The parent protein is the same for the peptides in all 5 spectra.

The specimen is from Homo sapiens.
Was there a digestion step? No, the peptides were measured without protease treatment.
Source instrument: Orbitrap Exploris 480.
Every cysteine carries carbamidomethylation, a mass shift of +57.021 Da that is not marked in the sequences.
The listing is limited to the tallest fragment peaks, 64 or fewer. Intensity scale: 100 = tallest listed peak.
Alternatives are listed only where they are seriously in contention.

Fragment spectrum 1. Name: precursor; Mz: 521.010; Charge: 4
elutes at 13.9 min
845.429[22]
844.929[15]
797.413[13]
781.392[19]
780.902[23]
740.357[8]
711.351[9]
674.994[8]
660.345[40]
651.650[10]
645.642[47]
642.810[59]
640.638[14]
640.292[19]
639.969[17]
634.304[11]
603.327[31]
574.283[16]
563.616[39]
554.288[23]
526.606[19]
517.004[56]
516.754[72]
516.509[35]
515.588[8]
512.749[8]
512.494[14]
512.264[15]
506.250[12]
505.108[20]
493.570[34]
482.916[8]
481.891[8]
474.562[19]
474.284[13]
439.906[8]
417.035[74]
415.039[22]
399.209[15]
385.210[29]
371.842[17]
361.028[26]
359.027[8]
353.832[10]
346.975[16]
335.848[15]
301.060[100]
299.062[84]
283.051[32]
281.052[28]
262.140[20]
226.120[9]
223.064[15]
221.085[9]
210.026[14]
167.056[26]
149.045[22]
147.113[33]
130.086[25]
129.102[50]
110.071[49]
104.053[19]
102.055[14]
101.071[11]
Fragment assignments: y1 = 147.11, y2 = 262.14, y9^2 = 574.28, y10^2 = 642.81, y11^2 = 711.35, y11^3 = 474.56, y12^3 = 493.57, b4 = 474.28, b5 = 603.33, b6 = 660.35, b7 = 797.41, b7^2 = 399.21, b11^3 = 439.91, b12^3 = 482.92, b13^2 = 780.90, b14^2 = 844.93, b14^3 = 563.62, b16^3 = 645.64, y1-H2O = 129.10, y1-NH3 = 130.09, y10-NH3^2 = 634.30, p-H2O^4 = 516.51, p-NH3^4 = 516.75, Imm-Q = 101.07, Imm-E = 102.06, Imm-M = 104.05, Imm-H = 110.07, p-NH3^4 M+1 = 517.00, b14^2 M+1 = 845.43
Proposed peptide: RFLGEGHHRVQENQMDK (0.99)

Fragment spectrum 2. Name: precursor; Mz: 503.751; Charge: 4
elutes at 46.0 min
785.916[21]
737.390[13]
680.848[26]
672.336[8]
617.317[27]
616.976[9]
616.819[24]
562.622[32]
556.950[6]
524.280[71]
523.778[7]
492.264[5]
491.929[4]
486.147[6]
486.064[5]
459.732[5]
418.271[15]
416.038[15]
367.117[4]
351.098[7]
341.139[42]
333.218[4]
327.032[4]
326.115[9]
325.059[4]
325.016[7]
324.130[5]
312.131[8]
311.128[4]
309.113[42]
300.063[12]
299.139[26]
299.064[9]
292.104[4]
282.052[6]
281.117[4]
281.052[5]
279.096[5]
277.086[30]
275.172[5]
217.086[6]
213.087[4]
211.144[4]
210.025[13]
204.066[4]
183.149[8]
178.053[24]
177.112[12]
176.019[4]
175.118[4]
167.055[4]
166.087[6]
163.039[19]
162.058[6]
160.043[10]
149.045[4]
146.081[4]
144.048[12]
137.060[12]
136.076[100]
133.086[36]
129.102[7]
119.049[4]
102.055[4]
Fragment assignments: y1 = 175.12, y7^2 = 459.73, y8^2 = 523.78, y9^2 = 616.82, y10^2 = 680.85, y11^2 = 737.39, y11^3 = 491.93, y12^2 = 785.92, y12^3 = 524.28, y13^3 = 562.62, y14^3 = 616.98, y10-NH3^2 = 672.34, a2 = 299.14, int PL-CO = 183.15, int PL = 211.14, int DP = 213.09, int YD = 279.10, int SSH = 312.13, Imm-E = 102.06, Imm-Y = 136.08, y11^3 M+1 = 492.26, y9^2 M+1 = 617.32
Proposed peptide: YYDPLQWKSSHFERR (0.99)

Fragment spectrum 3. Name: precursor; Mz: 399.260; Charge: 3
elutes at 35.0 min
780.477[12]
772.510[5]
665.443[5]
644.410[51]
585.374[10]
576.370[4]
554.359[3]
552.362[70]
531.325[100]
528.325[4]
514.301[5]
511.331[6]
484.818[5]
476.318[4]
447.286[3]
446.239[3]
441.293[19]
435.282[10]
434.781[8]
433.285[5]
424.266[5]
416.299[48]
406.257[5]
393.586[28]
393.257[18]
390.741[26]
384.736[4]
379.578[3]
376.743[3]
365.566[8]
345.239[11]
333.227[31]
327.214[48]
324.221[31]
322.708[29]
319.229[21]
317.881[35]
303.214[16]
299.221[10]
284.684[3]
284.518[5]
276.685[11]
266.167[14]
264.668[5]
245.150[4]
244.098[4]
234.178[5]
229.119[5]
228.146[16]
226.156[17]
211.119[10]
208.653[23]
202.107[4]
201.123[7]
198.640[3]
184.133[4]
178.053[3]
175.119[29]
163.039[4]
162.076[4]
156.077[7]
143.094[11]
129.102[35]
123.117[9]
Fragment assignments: y1 = 175.12, y2 = 303.21, y3 = 416.30, y3^2 = 208.65, y4 = 531.33, y4^2 = 266.17, y5 = 644.41, y5^2 = 322.71, y6 = 772.51, y7^2 = 435.28, y8^2 = 484.82, b2 = 228.15, b3 = 327.21, b4 = 424.27, b5 = 552.36, b5^2 = 276.69, b6 = 665.44, b6^2 = 333.23, b7 = 780.48, b7^2 = 390.74, b8^2 = 447.29, b9^2 = 511.33, y4-NH3 = 514.30, y9-NH3^2 = 554.36, b2-NH3 = 211.12, b4-H2O = 406.26, b6-H2O^2 = 324.22, a3 = 299.22, p-H2O^3 = 393.26, p-NH3^3 = 393.59, int LD-CO = 201.12, int PK = 226.16, int LD = 229.12
Proposed peptide: ARVPKLDLKR (0.99)

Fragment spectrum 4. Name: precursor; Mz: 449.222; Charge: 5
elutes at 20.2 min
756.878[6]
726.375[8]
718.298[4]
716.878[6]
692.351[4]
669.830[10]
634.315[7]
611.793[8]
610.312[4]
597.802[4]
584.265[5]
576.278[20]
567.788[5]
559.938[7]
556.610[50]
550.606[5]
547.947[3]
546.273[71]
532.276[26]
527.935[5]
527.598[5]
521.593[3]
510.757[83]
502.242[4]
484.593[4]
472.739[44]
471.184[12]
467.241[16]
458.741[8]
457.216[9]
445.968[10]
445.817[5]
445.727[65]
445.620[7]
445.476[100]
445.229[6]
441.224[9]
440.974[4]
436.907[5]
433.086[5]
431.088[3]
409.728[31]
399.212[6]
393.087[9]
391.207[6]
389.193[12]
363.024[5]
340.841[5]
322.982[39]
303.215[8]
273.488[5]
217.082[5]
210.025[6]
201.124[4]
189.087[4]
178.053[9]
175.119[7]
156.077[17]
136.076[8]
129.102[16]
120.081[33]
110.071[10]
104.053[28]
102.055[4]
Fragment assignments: y1 = 175.12, y2 = 303.22, y6^2 = 409.73, y6^3 = 273.49, y7^2 = 467.24, y8^2 = 510.76, y8^3 = 340.84, y9^2 = 576.28, b5 = 457.22, b8^2 = 391.21, b9^2 = 472.74, b10^2 = 546.27, b11^2 = 611.79, y8-NH3^2 = 502.24, b4-NH3^2 = 156.08, p-H2O^5 = 445.62, p-NH3^5 = 445.82, int DT-CO = 189.09, int DT = 217.08, Imm-E = 102.06, Imm-M = 104.05, Imm-F = 120.08, Imm-Y = 136.08
Proposed peptide: GRGGEPRAYFMSDTREEKR (0.99)

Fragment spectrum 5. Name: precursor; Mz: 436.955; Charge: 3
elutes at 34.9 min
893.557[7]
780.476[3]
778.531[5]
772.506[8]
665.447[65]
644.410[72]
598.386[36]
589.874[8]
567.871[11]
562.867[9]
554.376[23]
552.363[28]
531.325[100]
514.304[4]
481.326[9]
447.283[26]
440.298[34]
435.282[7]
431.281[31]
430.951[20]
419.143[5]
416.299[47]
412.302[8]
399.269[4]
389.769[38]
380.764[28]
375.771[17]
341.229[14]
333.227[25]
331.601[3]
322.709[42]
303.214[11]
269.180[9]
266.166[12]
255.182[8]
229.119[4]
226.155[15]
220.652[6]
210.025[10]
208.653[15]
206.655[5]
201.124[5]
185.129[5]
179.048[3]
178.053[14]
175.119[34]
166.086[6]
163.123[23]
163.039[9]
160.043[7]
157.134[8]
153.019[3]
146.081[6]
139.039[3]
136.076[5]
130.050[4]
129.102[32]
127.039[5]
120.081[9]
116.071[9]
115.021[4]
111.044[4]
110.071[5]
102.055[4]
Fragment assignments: y1 = 175.12, y2 = 303.21, y3 = 416.30, y3^2 = 208.65, y4 = 531.33, y4^2 = 266.17, y5 = 644.41, y5^2 = 322.71, y6 = 772.51, y7^2 = 435.28, y9^2 = 562.87, y10^2 = 598.39, b2 = 185.13, b3 = 341.23, b4 = 440.30, b4^2 = 220.65, b5^2 = 269.18, b6 = 665.45, b6^2 = 333.23, b7 = 778.53, b7^2 = 389.77, b8 = 893.56, b8^2 = 447.28, b10^2 = 567.87, y3-NH3 = 399.27, y4-NH3 = 514.30, y10-NH3^2 = 589.87, b7-H2O^2 = 380.76, a2 = 157.13, a4 = 412.30, p-H2O^3 = 430.95, p-NH3^3 = 431.28, int LD-CO = 201.12, int PK = 226.16, int LD = 229.12, int RVPK = 481.33
Proposed peptide: LARVPKLDLKR (0.99)

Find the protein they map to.
Secretogranin-1 (CHGB, P05060).

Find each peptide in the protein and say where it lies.
GRGGEPRAYFMSDTREEKR (421-439), RFLGEGHHRVQENQMDK (439-455), YYDPLQWKSSHFERR (525-539), LARVPKLDLKR (589-599), ARVPKLDLKR (590-599).

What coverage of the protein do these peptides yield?
9%, that is 61 of 677 residues.